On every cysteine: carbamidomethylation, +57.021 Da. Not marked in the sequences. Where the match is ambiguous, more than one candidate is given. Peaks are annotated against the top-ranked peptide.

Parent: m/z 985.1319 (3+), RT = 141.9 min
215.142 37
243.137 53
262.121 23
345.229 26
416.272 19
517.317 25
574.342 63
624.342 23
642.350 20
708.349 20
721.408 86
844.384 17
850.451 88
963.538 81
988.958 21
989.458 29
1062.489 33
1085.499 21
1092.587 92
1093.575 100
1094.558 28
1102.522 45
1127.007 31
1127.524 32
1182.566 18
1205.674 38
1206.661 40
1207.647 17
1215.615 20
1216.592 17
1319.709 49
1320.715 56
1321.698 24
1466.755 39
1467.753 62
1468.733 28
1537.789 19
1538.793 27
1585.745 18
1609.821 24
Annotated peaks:
988.958  y17 2+
1062.489  y18 2+ +F
1127.007  y19 2+ +E
989.458  y8-H2O
Top hit: ESENLQEFWDNLIGGVDMVTDDDRR (60%)
Observed mass: 2952.374 Da

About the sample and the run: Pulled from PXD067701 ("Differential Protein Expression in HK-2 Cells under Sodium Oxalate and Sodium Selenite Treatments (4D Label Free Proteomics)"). Organism: Homo sapiens. Protein cleavage by trypsin. Fragment spectra were generated by HCD and measured on Q Exactive.